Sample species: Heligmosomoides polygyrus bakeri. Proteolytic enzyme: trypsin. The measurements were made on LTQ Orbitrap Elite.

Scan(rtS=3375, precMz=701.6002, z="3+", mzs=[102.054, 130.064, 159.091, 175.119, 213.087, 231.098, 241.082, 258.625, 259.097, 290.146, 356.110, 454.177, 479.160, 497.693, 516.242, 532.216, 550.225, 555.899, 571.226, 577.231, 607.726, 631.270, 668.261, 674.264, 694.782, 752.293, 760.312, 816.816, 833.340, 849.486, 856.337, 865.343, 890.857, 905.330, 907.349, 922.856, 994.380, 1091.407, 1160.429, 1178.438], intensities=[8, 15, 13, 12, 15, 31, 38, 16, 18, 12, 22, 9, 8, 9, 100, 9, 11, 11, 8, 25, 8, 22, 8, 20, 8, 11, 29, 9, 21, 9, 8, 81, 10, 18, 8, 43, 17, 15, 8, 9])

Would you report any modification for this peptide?
Yes, oxidation on M11.

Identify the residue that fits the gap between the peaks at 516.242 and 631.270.
A difference of 115.028 is observed; it matches aspartate (D), residue mass 115.027.

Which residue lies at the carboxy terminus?
That is arginine (R).

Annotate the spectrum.
y4	516.242
y14²⁺	865.343
y15²⁺	922.856
b2-H2O	241.082
a2	231.098
y6	760.312
y14³⁺	577.231
y5	631.270
b3-H2O	356.110
y14-CH4SO²⁺	833.340
b8-H2O	905.330
y8	994.380
y4²⁺	258.625
int(DP)	213.087
b9-H2O	1091.407
Imm-W	159.091
y2	290.146
y1	175.119
int(PEDHA)	550.225
y12²⁺	752.293
y15-CH4SO²⁺	890.857
y8²⁺	497.693
b10-H2O	1178.438
y13²⁺	816.816
y7²⁺	454.177
a1	102.054
y7	907.349
y11²⁺	694.782
y14-H2O²⁺	856.337

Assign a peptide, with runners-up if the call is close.
EEDPEDHAWSM(ox)EDPEDR
How sure: 99%
Could also be: nothing close